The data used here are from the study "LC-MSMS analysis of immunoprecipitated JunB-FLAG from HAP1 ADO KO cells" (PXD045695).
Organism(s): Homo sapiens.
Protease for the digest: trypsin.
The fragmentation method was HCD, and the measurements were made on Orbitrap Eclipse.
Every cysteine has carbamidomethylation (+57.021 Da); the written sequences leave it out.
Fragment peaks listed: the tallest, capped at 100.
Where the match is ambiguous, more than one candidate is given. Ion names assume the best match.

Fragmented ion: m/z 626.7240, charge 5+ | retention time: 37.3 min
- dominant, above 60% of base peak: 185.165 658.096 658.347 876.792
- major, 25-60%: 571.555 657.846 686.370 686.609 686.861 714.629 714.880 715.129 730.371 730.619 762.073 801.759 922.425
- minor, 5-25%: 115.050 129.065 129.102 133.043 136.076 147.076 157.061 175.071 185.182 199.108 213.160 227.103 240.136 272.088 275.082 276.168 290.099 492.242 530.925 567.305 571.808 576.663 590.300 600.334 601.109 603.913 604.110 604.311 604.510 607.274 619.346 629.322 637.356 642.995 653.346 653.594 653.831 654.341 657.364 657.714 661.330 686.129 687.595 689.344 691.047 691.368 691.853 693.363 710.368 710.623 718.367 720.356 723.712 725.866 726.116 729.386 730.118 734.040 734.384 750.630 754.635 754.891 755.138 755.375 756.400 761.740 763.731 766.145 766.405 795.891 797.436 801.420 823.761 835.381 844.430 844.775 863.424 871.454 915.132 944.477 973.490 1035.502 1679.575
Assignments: 276.168 y2 | 492.242 y4 | 607.274 y5 | 720.356 y6 | 835.381 y7 | 922.425 y8 | 1035.502 y9 | 795.891 y14(2+) | 530.925 y14(3+) | 973.490 y17(2+) | 763.731 y20(3+) | 801.420 y21(3+) | 844.430 y22(3+) | 876.792 y23(3+) | 915.132 y24(3+) | 604.110 y27(5+) | 213.160 b2 | 185.165 a2 | 272.088 internal SSD-18 | 290.099 internal SSD | 604.311 y27(5+) iso1 | 604.510 y27(5+) iso2 | 801.759 y21(3+) iso1
Putative IDs:
1) LVSSDPEINTKKINPENSKLSDLDSETR - 0.99
Calculated monoisotopic mass: 3128.5837 Da
Mass error: -0.0 ppm
Share of listed intensity explained: 28%
Protein match: Nuclear migration protein nudC (NUDC, Q9Y266)
Protein positions: 257-284
Precursor neutral mass: 3128.584 Da